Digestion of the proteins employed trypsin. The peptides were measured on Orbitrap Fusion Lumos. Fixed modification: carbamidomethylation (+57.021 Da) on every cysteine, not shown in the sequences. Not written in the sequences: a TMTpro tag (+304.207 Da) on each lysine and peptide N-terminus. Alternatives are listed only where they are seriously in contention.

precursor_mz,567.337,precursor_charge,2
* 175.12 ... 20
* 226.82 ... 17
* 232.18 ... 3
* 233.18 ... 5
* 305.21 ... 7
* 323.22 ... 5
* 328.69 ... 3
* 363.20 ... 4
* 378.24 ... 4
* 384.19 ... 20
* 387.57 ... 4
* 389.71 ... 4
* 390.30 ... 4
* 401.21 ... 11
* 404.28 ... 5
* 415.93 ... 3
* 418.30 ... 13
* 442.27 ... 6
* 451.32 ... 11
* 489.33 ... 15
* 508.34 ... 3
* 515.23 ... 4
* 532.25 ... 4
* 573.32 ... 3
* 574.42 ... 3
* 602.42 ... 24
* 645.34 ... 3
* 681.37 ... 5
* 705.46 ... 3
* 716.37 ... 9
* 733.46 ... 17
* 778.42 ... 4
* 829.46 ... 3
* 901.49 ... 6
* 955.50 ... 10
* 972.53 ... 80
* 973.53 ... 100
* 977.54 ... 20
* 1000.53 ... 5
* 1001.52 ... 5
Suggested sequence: LALMPQ[Deamidated]R
Posterior probability: 98%
Elemental formula: C44[13C]7H89N11[15N]2O13S | Theoretical neutral mass: 1132.6599 Da | Backbone bonds with an ion: 5 of 6 | Measured neutral mass: 1132.659 Da | Stretches of unproven order: P5-Q6
Fragment ions: 175.12 is y1; 401.21 is y3; 532.25 is y4; 645.34 is y5; 716.37 is y6; 418.30 is b1; 489.33 is b2; 602.42 is b3; 733.46 is b4; 384.19 is y3-NH3; 515.23 is y4-NH3; 390.30 is a1; 574.42 is a3; 705.46 is a4; 305.21 is cleaved tag